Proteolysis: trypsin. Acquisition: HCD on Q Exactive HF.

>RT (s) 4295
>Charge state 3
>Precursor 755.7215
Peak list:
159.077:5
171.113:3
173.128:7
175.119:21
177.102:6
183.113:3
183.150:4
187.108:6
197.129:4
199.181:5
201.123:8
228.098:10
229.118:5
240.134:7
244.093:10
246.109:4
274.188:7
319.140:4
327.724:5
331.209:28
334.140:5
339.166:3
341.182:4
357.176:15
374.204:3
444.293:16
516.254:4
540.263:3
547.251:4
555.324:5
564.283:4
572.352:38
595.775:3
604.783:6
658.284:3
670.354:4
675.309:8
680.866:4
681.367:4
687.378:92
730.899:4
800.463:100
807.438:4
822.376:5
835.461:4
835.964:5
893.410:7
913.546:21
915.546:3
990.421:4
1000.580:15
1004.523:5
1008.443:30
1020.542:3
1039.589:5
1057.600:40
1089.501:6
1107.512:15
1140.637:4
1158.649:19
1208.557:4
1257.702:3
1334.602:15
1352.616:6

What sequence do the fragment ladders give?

Neutral precursor mass: 2264.143 Da, from m/z 755.7215 at charge 3+.

From a start of water plus a proton (19.018), the y ions read from the C-terminal end:
y1 175.119: +156.101 = R
y2 274.188: +99.069 = V
y3 331.209: +57.021 = G
y4 444.293: +113.084 = L/I
y5 572.352: +128.059 = Q
y6 687.378: +115.026 = D
y7 800.463: +113.085 = L/I
y8 913.546: +113.083 = L/I
y9 1000.580: +87.034 = S
y10 1057.600: +57.020 = G
y11 1158.649: +101.049 = T
From the last y ion to the whole peptide (MH+): 1106.50 = a gap (residues unknown)

b ions in order from the N-terminus, measured from a proton (1.007):
b2 229.118: +228.111 = a gap, perhaps D + L/I, or E + V, or M + P
b3 357.176: +128.058 = Q
b4 547.251: +190.075 = W(+3.99)
b5 675.309: +128.058 = Q
b6 822.376: +147.067 = F
b7 893.410: +71.034 = A
b8 1008.443: +115.033 = D
b9 1107.512: +99.069 = V
b10 1208.557: +101.045 = T
b12 1352.616: +144.059 = a gap, perhaps G + S

The steps fix {228.111}QW(+3.99)QFADVTGSLLDQLGVR, where a mass stands for residues that they leave open. L stands for leucine or isoleucine, which have the same mass.

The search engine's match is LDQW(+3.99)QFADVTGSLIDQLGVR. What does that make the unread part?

LD weighs 228.111, for the gap of 228.111.
The whole peptide comes to 2264.144 Da, against 2264.143 measured.

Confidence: very likely
Marked peaks: y1 at 175.12, y2 at 274.19, y3 at 331.21, y4 at 444.29, y5 at 572.35, y6 at 687.38, y7 at 800.46, y8 at 913.55, y9 at 1000.58, y10 at 1057.60, y11 at 1158.65, b2 at 229.12, b3 at 357.18, b4 at 547.25, b5 at 675.31, b6 at 822.38, b7 at 893.41, b8 at 1008.44, b9 at 1107.51, b10 at 1208.56, b12 at 1352.62, y5-17 at 555.32, y6-17 at 670.35, y10-18 at 1039.59, y11-18 at 1140.64, b3-18 at 339.17, b5-17 at 658.28, b9-18 at 1089.50, b12-18 at 1334.60, a2 at 201.12, internal TG at 159.08, internal LG at 171.11, internal TGS-18 at 228.10, internal DQ at 244.09, internal TGS at 246.11, internal QW(+3.99) at 319.14, internal FAD at 334.14